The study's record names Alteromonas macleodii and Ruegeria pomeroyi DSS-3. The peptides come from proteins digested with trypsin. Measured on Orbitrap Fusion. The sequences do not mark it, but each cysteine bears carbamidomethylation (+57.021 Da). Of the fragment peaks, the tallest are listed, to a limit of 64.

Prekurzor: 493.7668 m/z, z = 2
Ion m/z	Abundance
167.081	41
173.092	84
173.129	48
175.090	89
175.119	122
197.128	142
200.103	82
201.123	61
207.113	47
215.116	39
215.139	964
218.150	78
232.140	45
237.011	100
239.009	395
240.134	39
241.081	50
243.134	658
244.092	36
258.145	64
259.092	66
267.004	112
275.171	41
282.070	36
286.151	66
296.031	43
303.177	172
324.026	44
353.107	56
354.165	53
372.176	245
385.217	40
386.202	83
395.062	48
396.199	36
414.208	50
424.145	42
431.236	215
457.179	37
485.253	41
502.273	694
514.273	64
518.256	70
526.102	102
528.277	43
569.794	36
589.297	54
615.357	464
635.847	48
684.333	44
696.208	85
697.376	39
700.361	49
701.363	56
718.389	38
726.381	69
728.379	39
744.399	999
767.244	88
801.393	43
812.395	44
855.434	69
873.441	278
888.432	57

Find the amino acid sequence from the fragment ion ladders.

Precursor: m/z 493.7668; charge: 2+; neutral mass: 985.519 Da.

y series from the C-terminal end, starting value H2O + H+ (19.018):
y2 232.140: +213.122 = a gap that could be G + R, or N + V
y3 303.177: +71.037 = A
y4 431.236: +128.059 = Q
y5 502.273: +71.037 = A
y6 615.357: +113.084 = L/I
y7 744.399: +129.042 = E
y8 873.441: +129.042 = E
The gap from the last y ion to the whole peptide (MH+) is 113.09, which corresponds to L/I

b ions, from the N-terminus, starting at a proton (1.007):
b2 243.134: +242.127 = a gap that could be E + L/I, or K + N
b3 372.176: +129.042 = E

That gives LEELAQA[213.122 Da]; these steps do not settle the rest. Mass does not tell L from I, so L stands for either.

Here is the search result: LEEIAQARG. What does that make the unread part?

213.122 = RG (calculated 213.123)
Its calculated mass is 985.519 Da, and the precursor gives 985.519.

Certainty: 99%
Peak assignments: {"int AQ": 200.103, "y2-NH3": 215.116, "a2": 215.139, "y2": 232.140, "int EE-H2O": 241.081, "b2": 243.134, "int EE": 259.092, "y3-NH3": 286.151, "y3": 303.177, "b3-H2O": 354.165, "b3": 372.176, "y4-NH3": 414.208, "y4": 431.236, "y5": 502.273, "y6": 615.357, "y7-H2O": 726.381, "y7": 744.399, "y8-H2O": 855.434, "y8": 873.441}